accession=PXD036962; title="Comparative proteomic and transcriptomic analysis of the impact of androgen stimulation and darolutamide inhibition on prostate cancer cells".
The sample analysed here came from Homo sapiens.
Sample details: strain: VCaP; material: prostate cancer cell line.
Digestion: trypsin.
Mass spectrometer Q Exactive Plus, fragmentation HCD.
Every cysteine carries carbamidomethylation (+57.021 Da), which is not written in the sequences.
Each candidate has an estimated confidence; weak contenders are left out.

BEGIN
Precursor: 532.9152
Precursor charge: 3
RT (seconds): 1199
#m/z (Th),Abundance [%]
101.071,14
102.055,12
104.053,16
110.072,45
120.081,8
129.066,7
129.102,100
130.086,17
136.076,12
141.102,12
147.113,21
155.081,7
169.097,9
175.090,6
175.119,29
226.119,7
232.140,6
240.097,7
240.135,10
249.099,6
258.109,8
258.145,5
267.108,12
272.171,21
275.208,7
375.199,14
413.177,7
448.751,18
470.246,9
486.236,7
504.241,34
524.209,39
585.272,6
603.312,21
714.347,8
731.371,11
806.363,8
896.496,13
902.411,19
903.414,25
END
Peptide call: VKESM[+15.9949]QM[+15.9949]QVEAER
How sure: 0.90
Also possible: none
Chemical formula: C63H109N19O25S2 | Theoretical neutral mass: 1595.7283 Da | Mass error: -2.9 ppm | Intensity explained: 26% | Backbone bonds with an ion: 5 of 12 | Source protein: Stomatin-like protein 2, mitochondrial (STOML2, Q9UJZ1) | Protein positions: 186-198 | Taxon: Homo sapiens | Observed mass: 1595.724 Da | Order not shown by the fragments: V1-M7, A11-E12
Peaks accounted for:
175.119 y(1)
375.199 y(3)
504.241 y(4)
603.312 y(5)
731.371 y(6)
486.236 y(4)-18
714.347 y(6)-17
101.071 Imm-Q
102.055 Imm-E
104.053 Imm-M
Apparently also in the isolation window: HEEQPAPGYDTHGR, charge 3, m/z 531.91; its peaks: y(2) 232.140, b(2) 267.108, y(4) 470.246, b(4) 524.209, y(5) 585.272, y(8) 902.411